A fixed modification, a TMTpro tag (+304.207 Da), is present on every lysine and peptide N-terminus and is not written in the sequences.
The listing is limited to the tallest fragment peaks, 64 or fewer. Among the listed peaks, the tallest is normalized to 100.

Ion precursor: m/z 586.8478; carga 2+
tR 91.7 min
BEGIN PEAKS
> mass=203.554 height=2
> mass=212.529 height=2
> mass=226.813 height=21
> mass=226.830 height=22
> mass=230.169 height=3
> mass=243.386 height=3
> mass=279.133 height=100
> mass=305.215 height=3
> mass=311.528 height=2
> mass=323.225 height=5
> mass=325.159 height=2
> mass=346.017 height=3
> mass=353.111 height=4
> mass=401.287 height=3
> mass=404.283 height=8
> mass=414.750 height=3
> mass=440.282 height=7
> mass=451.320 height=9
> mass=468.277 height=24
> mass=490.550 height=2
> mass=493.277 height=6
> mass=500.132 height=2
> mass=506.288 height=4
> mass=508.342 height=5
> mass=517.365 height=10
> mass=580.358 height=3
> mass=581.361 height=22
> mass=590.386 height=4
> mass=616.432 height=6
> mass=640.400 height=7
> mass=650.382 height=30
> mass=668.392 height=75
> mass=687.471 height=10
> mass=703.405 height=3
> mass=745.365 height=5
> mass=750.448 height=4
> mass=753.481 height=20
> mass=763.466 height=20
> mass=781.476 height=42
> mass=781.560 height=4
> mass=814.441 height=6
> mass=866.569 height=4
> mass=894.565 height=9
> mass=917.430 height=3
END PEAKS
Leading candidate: YLSLLPY (confidence 0.90)
Modified residues: only the fixed ones
Chemical formula: C52[13C]7H90N8[15N]2O14
Precursor mass error: -0.3 ppm
Explained intensity: 68%
Cleavages seen: 5 of 6
Neutral mass: 1171.681 Da
Peak assignments: 279.13 [y2] | 305.22 [whole tag] | 440.28 [a1] | 468.28 [b1] | 581.36 [b2] | 640.40 [a3] | 650.38 [b3-18] | 668.39 [b3] | 753.48 [a4] | 763.47 [b4-18] | 781.48 [b4] | 866.57 [a5] | 894.57 [b5]

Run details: Protease: trypsin. The data come from Orbitrap Fusion Lumos.